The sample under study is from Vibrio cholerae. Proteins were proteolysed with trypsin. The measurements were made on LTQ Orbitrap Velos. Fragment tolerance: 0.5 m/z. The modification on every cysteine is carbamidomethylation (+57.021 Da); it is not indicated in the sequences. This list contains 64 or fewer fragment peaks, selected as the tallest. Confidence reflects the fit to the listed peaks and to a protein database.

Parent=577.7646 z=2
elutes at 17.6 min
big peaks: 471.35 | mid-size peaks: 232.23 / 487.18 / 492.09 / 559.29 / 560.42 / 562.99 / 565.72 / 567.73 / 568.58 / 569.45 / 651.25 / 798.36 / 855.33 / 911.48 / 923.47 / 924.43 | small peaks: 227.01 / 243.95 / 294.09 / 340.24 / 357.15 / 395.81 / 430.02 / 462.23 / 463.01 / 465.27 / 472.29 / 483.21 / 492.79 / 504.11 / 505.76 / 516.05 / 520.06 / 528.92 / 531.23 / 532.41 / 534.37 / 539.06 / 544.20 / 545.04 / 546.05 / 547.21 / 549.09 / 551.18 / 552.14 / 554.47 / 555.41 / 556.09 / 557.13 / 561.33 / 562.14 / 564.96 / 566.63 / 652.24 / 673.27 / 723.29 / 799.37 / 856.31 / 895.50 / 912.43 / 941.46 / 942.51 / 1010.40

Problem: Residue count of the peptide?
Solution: Residue count: 11.

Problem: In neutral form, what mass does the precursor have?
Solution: 1153.515 Da, which is the difference m/z − 1.00728 multiplied by 2.

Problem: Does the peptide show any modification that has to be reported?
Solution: No, none to report.

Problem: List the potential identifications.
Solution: {"GNQGFGEGNFK": 0.99}

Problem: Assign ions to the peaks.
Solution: y2 294.09, b4-NH3 340.24, b4 357.15, y4 465.27, b5-NH3 487.18, y9^2+ 492.09, b5 504.11, b6-NH3 544.20, parent-H2O^2+ 568.58, y6 651.25, y6 M+1 652.24, b7-NH3 673.27, y7 798.36, y7 M+1 799.37, y8 855.33, y8 M+1 856.31

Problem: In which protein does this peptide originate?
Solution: p-hydroxyphenylpyruvate dioxygenase (ppdA, Q9RCH2), residues 340 to 350; number of other genes with the same peptide: 1.

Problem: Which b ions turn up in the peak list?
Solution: b4 and b5.

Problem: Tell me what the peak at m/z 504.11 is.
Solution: The m/z 504.11 peak is b5, meaning the first 5 residues (GNQGF), charge 1+.

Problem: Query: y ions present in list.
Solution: y2, y4, y6, y7, y8 and y9.